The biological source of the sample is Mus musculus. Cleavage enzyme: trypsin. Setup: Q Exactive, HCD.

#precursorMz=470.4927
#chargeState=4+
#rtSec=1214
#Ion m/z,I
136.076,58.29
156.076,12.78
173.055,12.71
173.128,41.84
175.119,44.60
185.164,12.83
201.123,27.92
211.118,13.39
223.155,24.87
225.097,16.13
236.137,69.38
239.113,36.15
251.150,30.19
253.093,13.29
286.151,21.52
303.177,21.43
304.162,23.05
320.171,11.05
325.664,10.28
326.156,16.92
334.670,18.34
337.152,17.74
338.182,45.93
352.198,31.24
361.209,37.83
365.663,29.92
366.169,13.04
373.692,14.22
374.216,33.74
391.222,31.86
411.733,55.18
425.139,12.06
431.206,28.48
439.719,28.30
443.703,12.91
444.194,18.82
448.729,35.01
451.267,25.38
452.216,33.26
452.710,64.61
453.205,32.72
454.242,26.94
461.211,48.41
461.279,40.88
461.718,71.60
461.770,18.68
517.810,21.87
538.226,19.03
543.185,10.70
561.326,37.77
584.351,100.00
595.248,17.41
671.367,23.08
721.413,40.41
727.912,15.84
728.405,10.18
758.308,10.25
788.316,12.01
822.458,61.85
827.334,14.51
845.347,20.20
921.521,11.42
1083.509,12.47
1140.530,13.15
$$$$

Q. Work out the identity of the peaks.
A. 136.076 is imm. Y; 173.055 is b2+; 173.128 is internal SL-CO; 175.119 is y1+; 201.123 is internal SL; 211.118 is internal TH-CO; 223.155 is internal HL-CO; 225.097 is internal N(+0.98)H-CO; 236.137 is y5++; 239.113 is internal TH; 251.150 is internal HL; 253.093 is internal N(+0.98)H; 286.151 is y3-NH3+; 303.177 is y3+; 320.171 is internal VTH-H2O; 338.182 is internal VTH; 352.198 is internal THI; 361.209 is y7++; 374.216 is y4+; 411.733 is y8++; 425.139 is b4+; 451.267 is internal LVTH; 454.242 is y5-NH3+; 517.810 is y10++; 538.226 is b5+; 561.326 is y11++; 584.351 is y6+; 595.248 is b6+; 671.367 is y13++; 721.413 is y7+; 727.912 is y14++; 758.308 is b7+; 822.458 is y8+; 827.334 is b8-H2O+; 845.347 is b8+; 921.521 is y9+; 1140.530 is b11-H2O+

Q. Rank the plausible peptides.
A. GN(+0.98)N(+0.98)HLGYSLVTHIPAGAR
Match confidence: probable
Other possibilities: n/a

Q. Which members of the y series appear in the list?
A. y1, y3, y4, y5, y6, y7, y8, y9, y10, y11, y13 and y14.

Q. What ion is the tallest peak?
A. Assignment for m/z 584.351: y6+, i.e. the last 6 residues (IPAGAR), charge 1+.

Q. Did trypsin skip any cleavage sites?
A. None were missed.